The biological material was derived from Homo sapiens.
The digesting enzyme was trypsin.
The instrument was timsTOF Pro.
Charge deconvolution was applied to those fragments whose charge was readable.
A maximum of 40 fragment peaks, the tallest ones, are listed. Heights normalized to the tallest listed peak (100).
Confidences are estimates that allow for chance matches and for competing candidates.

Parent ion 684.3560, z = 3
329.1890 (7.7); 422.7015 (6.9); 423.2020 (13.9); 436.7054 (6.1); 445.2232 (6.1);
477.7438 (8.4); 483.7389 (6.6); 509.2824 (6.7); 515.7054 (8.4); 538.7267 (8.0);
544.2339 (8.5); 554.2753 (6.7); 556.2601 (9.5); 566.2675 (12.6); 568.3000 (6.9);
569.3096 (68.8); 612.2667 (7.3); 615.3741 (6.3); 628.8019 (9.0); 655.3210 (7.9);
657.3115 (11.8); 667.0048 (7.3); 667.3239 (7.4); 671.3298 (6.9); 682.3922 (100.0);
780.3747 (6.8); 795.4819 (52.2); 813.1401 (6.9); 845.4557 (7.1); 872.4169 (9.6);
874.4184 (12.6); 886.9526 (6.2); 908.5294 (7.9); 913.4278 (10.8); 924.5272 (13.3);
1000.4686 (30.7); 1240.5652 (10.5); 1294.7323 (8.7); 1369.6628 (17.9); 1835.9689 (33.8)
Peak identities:
ion	m/z
y(4)	569.3096
y(5)	682.3922
y(6)	795.4819
y(14)	1835.9689
b(5)	612.2667
b(7)	872.4169
b(7)++	436.7054
b(8)	1000.4686
b(10)++	628.8019
b(11)	1369.6628
b(9)-NH3++	556.2601
int(FFQ)	423.2020
int(MQHF)	544.2339
Top candidate: SQMQHFLQQQIIFFQK
How sure: 90%
Alternative assignments: none
Modified residues: none | Formula: C95H143N25O24S | Theoretical neutral mass: 2050.0459 Da | Mass error: +0.2 ppm | Matched intensity: 62% | Bond coverage: 7 of 15 | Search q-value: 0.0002 | From protein: Isoform 2 of Sorting nexin-18 (SNX18, Q96RF0-2) | Protein positions: 594-609 | Observed mass: 2050.046 Da